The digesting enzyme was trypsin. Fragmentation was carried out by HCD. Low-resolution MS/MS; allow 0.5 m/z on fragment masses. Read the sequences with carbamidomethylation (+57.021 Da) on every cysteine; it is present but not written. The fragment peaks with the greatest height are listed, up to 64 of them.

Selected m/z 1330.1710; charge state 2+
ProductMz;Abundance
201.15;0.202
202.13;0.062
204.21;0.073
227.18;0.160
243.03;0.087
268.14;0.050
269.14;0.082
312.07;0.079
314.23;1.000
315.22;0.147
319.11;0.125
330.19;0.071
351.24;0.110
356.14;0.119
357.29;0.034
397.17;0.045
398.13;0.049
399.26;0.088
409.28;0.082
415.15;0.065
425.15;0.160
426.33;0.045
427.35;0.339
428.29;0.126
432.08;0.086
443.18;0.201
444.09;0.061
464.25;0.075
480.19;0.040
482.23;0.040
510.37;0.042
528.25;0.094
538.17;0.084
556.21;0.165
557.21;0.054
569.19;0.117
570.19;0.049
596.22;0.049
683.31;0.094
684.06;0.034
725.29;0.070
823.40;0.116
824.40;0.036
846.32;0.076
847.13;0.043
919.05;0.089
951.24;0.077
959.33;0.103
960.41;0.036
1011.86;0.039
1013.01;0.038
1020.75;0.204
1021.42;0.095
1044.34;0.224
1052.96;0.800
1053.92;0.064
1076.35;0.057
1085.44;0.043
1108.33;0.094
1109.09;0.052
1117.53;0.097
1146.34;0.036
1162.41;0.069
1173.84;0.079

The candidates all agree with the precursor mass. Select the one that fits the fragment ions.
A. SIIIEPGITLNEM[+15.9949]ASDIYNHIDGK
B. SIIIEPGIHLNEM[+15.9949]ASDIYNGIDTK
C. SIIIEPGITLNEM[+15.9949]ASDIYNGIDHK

Best fit: A
Count of matched b and y ions: 15 for A, 9 for B and 13 for C.

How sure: 99%
Peak assignments: 204.21 (y2) | 319.11 (y3) | 432.08 (y4) | 569.19 (y5) | 683.31 (y6) | 846.32 (y7) | 959.33 (y8) | 919.05 (y16²⁺) | 1052.96 (y19²⁺) | 201.15 (b2) | 314.23 (b3) | 427.35 (b4) | 556.21 (b5) | 823.40 (b8) | 415.15 (y4-NH3) | 409.28 (b4-H2O) | 538.17 (b5-H2O) | 399.26 (a4) | 528.25 (a5) | 428.29 (b4 13C) | 557.21 (b5 13C) | 570.19 (y5 13C) | 824.40 (b8 13C) | 847.13 (y7 13C) | 960.41 (y8 13C)